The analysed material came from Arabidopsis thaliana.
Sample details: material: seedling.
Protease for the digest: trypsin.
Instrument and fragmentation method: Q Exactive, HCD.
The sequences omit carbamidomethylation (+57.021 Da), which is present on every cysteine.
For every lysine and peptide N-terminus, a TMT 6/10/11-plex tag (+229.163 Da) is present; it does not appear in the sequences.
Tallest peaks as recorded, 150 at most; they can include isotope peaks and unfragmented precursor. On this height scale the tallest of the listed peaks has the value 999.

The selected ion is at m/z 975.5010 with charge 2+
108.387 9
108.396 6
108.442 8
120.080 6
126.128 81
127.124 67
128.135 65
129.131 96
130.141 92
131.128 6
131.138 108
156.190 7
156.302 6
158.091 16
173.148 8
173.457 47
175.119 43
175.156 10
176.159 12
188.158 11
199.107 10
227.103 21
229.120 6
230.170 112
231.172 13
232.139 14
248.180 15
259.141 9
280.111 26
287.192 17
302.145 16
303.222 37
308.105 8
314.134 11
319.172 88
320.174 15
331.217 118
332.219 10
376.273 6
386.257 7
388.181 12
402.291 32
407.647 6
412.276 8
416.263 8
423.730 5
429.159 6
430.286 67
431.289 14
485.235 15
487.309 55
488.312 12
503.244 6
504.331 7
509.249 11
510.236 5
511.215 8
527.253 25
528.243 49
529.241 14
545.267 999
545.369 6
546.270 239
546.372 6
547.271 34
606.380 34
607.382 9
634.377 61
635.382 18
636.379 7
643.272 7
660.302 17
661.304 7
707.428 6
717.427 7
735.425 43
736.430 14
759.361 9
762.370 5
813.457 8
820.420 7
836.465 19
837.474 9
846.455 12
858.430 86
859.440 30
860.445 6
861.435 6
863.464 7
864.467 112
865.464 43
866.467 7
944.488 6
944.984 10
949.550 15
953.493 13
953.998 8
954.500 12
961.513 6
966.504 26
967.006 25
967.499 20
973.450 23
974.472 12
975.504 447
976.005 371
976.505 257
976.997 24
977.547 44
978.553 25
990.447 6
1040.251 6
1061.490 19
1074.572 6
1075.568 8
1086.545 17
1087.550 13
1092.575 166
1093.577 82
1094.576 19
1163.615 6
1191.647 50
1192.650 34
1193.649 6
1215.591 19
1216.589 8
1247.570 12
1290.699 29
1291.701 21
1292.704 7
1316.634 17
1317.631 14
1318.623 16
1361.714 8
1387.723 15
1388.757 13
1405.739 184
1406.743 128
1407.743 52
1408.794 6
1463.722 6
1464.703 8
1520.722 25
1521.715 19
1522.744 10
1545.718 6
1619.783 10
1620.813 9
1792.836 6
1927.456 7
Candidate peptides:
1) TVGFTEIDVVDPESGR (confidence 99%)
Calculated monoisotopic mass: 1948.9945 Da | Matched intensity: 90% | Bonds covered: 14 of 15 | Precursor neutral mass: 1948.987 Da | Residues the ladder does not order: P12-E13
Fragment matches:
imm. F: 120.08
reporter ion: 126.13
reporter ion: 127.12
reporter ion: 128.14
reporter ion: 129.13
reporter ion: 130.14
reporter ion: 131.14
y1-NH3: 158.09
y1: 175.12
PE-CO internal: 199.11
PE internal: 227.10
ID internal: 229.12
tag ion: 230.17
tag ion iso1: 231.17
y2: 232.14
y3-NH3: 302.15
a1: 303.22
PES internal: 314.13
y3: 319.17
y3 iso1: 320.17
b1: 331.22
b1 iso1: 332.22
a2: 402.29
b2-H2O: 412.28
DPES internal: 429.16
b2: 430.29
b2 iso1: 431.29
b3: 487.31
b3 iso1: 488.31
y5-H2O: 527.25
y5-NH3: 528.24
y5: 545.27
y5 iso1: 546.27
y5 iso2: 547.27
a4: 606.38
a4 iso1: 607.38
b4: 634.38
b4 iso1: 635.38
y6-NH3: 643.27
y6: 660.30
y6 iso1: 661.30
a5: 707.43
b5: 735.43
b5 iso1: 736.43
y7: 759.36
a6: 836.47
a6 iso1: 837.47
b6-H2O: 846.46
y8: 858.43
y8 iso1: 859.44
y8 iso2: 860.45
b6: 864.47
b6 iso1: 865.46
b6 iso2: 866.47
a7: 949.55
parent-H2O^2: 966.50
parent-H2O^2 iso1: 967.01
parent-H2O^2 iso2: 967.50
y9: 973.45
parent^2: 975.50
parent^2 iso1: 976.01
parent^2 iso2: 976.51
b7: 977.55
b7 iso1: 978.55
b8-H2O: 1074.57
y10: 1086.55
y10 iso1: 1087.55
b8: 1092.58
b8 iso1: 1093.58
b8 iso2: 1094.58
b9: 1191.65
b9 iso1: 1192.65
b9 iso2: 1193.65
y11: 1215.59
y11 iso1: 1216.59
b10: 1290.70
b10 iso1: 1291.70
b10 iso2: 1292.70
y12: 1316.63
y12 iso1: 1317.63
y12 iso2: 1318.62
b11-H2O: 1387.72
b11: 1405.74
b11 iso1: 1406.74
b11 iso2: 1407.74
y14: 1520.72
y14 iso1: 1521.72
y15: 1619.78